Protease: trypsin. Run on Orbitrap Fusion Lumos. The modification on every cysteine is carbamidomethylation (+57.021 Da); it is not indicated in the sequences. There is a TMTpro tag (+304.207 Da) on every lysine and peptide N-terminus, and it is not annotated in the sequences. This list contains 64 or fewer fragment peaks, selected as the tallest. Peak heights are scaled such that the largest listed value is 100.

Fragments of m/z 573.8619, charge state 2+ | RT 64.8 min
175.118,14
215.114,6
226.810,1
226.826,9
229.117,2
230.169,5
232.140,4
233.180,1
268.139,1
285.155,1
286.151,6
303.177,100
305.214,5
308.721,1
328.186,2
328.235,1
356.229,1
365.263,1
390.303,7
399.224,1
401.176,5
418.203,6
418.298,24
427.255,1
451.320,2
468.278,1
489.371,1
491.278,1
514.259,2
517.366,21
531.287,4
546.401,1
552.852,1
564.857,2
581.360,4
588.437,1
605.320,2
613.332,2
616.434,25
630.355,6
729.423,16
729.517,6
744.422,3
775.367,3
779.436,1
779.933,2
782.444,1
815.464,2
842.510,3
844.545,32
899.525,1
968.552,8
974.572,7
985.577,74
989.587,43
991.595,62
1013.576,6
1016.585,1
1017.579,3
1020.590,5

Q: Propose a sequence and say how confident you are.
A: IVVLDAGR (confidence 99%)

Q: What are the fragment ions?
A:
175.12,y(1)
215.11,y(2)-NH3
229.12,LD internal
232.14,y(2)
286.15,y(3)-NH3
303.18,y(3)
305.21,tag ion
328.19,VLD internal
390.30,a(1)
399.22,VLDA internal
401.18,y(4)-NH3
418.20,y(4)
418.30,b(1)
427.26,VVLD internal
489.37,a(2)
514.26,y(5)-NH3
517.37,b(2)
531.29,y(5)
564.86,p-H2O 2+
588.44,a(3)
613.33,y(6)-NH3
616.43,b(3)
630.36,y(6)
729.42,y(7)
729.52,b(4)
844.55,b(5)